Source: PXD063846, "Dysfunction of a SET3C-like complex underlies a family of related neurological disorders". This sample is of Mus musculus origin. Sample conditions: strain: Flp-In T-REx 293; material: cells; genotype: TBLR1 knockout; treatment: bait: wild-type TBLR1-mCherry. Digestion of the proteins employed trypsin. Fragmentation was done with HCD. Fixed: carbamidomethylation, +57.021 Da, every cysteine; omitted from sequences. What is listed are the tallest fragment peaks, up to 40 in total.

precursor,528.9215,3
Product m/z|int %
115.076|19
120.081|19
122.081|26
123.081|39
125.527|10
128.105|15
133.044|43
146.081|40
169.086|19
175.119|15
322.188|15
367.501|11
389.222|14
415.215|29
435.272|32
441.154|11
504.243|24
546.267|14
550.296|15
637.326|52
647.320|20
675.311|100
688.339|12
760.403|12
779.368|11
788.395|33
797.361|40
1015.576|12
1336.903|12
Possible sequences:
* [Acetyl]-ARFEELCSDLFR: 0.80
Neutral mass: 1583.743 Da
Assigned peaks: 120.081 is immonium F; 133.044 is immonium C(cam); 175.119 is y1; 322.188 is y2; 435.272 is y3; 546.267 is b4; 550.296 is y4; 637.326 is y5; 675.311 is b5; 760.403 is a6; 788.395 is b6; 797.361 is y6